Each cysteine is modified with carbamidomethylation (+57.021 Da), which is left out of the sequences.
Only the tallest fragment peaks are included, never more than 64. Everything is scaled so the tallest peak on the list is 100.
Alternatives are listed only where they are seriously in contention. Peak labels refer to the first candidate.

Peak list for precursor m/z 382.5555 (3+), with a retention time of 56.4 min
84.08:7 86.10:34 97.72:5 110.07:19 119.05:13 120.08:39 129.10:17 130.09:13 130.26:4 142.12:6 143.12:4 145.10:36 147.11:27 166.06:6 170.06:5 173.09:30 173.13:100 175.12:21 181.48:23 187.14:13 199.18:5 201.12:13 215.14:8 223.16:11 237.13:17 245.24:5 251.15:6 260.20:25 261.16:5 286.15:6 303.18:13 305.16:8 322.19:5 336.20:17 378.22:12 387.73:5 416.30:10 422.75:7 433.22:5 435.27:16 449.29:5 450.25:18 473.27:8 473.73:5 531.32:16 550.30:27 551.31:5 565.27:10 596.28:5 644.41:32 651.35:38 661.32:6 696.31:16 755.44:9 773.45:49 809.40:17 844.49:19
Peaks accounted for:
| m/z | ion |
|---|---|
| 147.11 | y1 |
| 260.20 | y2 |
| 416.30 | y3 |
| 531.32 | y4 |
| 644.41 | y5 |
| 773.45 | y6 |
| 844.49 | y7 |
| 422.75 | y7++ |
| 473.27 | y8++ |
| 201.12 | b2 |
| 129.10 | y1-H2O |
| 130.09 | y1-NH3 |
| 755.44 | y6-H2O |
| 378.22 | y6-H2O++ |
| 173.13 | a2 |
| 145.10 | internal-TA-CO |
| 173.09 | internal-TA |
| 187.14 | internal-LT-CO |
| 215.14 | internal-LT |
| 84.08 | imm. K-NH3 |
| 86.10 | imm. L/I |
Best candidate: SLTAEIDRLK
How sure: secure
Elemental formula: C49H88N14O17; Calculated monoisotopic mass: 1144.6452 Da; Mass error: -0.5 ppm; Intensity explained: 54%; Bonds covered: 8 of 9; Residues whose order the peaks leave open: S1-L2
Probable co-eluting peptide: VVHIMDFQR/3 at m/z 382.20, with y1 175.12, y2 303.18, b3 336.20, b4 449.29, y3 450.25, y4 565.27, y5 696.31, y6 809.40

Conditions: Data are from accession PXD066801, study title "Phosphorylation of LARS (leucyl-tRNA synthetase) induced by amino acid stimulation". The origin of the sample is Homo sapiens. Sample conditions: strain: HEK293T; material: cells; genotype: overexpression of FLAG-tagged LARS; extract: anti-FLAG affinity purification, in-gel digest of LARS band. The protein sample was treated with trypsin for digestion. These spectra were measured on Orbitrap Eclipse.